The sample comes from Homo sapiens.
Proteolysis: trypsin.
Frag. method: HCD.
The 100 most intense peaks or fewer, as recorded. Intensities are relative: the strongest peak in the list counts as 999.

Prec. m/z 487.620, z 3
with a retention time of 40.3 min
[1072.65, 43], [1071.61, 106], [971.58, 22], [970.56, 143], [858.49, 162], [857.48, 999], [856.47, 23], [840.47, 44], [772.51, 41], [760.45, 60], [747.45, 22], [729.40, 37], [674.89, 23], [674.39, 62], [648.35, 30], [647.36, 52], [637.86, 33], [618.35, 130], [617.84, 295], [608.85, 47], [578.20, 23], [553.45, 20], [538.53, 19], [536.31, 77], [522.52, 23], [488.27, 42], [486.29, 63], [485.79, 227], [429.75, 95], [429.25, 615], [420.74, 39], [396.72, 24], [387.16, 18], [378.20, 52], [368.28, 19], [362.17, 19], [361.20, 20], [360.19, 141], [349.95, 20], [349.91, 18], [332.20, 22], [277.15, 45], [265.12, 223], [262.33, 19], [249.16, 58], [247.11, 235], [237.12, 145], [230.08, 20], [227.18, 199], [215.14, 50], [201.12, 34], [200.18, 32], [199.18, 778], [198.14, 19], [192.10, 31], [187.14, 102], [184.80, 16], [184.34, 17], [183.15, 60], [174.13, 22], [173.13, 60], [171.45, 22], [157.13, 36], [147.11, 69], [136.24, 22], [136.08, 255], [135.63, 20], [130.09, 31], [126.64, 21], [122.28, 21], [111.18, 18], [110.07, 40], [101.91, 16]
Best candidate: LIYTLPLERTNK - 99%
Mods: none
Elemental formula: C67H113N17O19
Monoisotopic mass: 1459.8399 Da
Intensity explained: 83%
Organism: Homo sapiens
Matched peaks:
147.11  y1 +K
857.48  y7
429.25  y7(2+)
970.56  y8 +L
485.79  y8(2+)
1071.61  y9 +T
536.31  y9(2+)
617.84  y10(2+) +Y
674.39  y11(2+) +I
227.18  b2 +LI
130.09  y1-NH3
840.47  y7-NH3
420.74  y7-NH3(2+)
608.85  y10-H2O(2+)
199.18  a2
187.14  int(TL-CO)
215.14  int(TL)
237.12  int(YT-CO)
247.11  int(YT-H2O)
249.16  int(IY-CO)
265.12  int(YT)
277.15  int(IY)
360.19  int(IYT-H2O)
378.20  int(IYT)
136.08  immonium Y
200.18  a2+i
361.20  int(IYT-H2O)+i
429.75  y7(2+)+i
486.29  y8(2+)+i
618.35  y10(2+)+i
858.49  y7+i